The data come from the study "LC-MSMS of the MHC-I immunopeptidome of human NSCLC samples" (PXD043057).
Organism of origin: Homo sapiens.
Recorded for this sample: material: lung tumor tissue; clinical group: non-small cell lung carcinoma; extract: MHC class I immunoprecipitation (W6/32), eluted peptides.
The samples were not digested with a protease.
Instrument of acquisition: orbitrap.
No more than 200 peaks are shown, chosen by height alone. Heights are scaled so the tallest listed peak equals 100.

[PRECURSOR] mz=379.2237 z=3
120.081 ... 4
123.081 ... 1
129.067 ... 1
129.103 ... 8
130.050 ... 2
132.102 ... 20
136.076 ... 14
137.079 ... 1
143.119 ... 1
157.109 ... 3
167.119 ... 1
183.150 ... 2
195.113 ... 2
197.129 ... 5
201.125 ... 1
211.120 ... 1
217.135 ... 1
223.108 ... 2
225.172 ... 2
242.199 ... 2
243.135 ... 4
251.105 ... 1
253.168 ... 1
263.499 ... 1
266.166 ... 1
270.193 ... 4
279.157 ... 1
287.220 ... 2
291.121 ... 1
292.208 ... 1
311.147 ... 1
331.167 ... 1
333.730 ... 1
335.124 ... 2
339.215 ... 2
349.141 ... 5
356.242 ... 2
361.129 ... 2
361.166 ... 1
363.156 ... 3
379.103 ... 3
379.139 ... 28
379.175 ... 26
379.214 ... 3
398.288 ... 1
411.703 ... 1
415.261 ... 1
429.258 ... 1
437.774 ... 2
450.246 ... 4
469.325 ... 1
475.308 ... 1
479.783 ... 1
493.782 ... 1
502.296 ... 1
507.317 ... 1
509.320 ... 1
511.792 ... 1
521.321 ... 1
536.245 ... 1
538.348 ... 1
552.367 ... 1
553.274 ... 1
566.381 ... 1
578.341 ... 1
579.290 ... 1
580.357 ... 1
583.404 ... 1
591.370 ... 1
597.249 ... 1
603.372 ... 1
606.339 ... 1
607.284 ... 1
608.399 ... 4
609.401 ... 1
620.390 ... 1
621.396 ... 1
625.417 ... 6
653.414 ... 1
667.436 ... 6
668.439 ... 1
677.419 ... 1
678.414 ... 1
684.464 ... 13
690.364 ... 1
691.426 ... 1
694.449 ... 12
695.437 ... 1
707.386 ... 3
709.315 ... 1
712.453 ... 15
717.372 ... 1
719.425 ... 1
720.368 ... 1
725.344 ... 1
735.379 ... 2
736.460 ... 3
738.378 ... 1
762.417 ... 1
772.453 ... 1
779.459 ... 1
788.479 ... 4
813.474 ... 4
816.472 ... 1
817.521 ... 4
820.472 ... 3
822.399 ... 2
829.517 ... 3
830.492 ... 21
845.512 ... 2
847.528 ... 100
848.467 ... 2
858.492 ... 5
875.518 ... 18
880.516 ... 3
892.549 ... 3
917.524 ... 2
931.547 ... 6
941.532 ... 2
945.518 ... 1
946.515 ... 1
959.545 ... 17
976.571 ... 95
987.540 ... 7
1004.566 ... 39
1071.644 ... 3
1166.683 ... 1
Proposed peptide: RLKARSYEL (confident, 99%)
Calculated monoisotopic mass: 1134.6509 Da
Precursor error: -1.5 ppm
Matched intensity: 60%
Protein match: Septin-11 (SEPTIN11, Q9NVA2)
Location: 79-87
Observed mass: 1134.649 Da
Labelled peaks: 132.102 -> y1, 136.076 -> Imm-Y, 137.079 -> Imm-Y+i, 242.199 -> a2, 243.135 -> y2-H2O, 253.168 -> b2-NH3, 270.193 -> b2, 356.242 -> int(KAR), 398.288 -> b3, 429.258 -> b7-H2O²⁺, 469.325 -> b4, 493.782 -> b8-H2O²⁺, 536.245 -> int(RSYE), 608.399 -> b5-NH3, 609.401 -> b5-NH3+i, 684.464 -> a6, 694.449 -> b6-H2O, 695.437 -> b6-NH3, 712.453 -> b6, 720.368 -> y6-H2O, 738.378 -> y6, 847.528 -> a7, 848.467 -> y7-H2O, 858.492 -> b7-NH3, 875.518 -> b7, 976.571 -> a8, 987.540 -> b8-NH3, 1004.566 -> b8